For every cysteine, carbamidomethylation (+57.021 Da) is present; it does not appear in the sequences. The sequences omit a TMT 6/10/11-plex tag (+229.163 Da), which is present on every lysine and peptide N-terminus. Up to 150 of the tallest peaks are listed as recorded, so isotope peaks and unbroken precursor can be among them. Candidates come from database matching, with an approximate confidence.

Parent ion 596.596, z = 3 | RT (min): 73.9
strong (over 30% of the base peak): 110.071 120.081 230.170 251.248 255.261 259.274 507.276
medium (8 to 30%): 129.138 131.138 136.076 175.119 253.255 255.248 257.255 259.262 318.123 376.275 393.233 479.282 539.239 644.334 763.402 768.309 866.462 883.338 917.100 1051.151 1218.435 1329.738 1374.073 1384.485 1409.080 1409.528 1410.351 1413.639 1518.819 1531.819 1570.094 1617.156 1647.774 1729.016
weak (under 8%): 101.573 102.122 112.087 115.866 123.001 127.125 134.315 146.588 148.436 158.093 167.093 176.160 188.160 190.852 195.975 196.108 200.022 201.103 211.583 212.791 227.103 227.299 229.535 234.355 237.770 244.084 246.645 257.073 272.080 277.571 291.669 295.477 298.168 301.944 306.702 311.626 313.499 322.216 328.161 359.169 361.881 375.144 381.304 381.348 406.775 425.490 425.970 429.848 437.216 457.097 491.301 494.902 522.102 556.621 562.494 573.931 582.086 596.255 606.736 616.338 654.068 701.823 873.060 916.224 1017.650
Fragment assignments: 175.119 y_1 +R, 539.239 y_4 +FGC, 768.309 y_7 +GGD, 883.338 y_8 +D, 393.233 b_1 +Y, 507.276 b_2 +N, 644.334 b_3 +H, 158.093 y_1-NH3, 318.123 y_2-NH3, 375.144 y_3-NH3, 479.282 a_2, 616.338 a_3, 110.071 imm. H, 112.087 imm. R-NH3, 120.081 imm. F, 136.076 imm. Y, 230.170 intact tag, 127.125 tag reporter, 129.138 tag reporter, 131.138 tag reporter
Leading candidate: YNHFNDGGDFGCR
Estimated probability: 99%
Modifications: only the fixed ones | Molecular formula: C74[13C]4H107N22[15N]O24S | Monoisotopic mass: 1786.7685 Da | Explained intensity: 41% | From protein: Large ribosomal subunit protein uL30 (MGAL_10B033177, A0A8B6E6I0) | Residues: 232-244 | Taxon: Mytilus galloprovincialis | Neutral mass: 1786.766 Da | Stretches of unproven order: F4-N5, G7-D9, F10-C12

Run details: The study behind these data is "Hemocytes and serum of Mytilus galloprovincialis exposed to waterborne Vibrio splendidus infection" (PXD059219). Organism(s): Mytilus galloprovincialis. Experimental condition: run type: fraction series; material: hemocytes; tmt mix: 5 control and 5 Vibrio splendidus infected pools; fraction: high pH fraction 4. Digestion of the proteins employed trypsin. The spectra were recorded on LTQ Orbitrap Elite.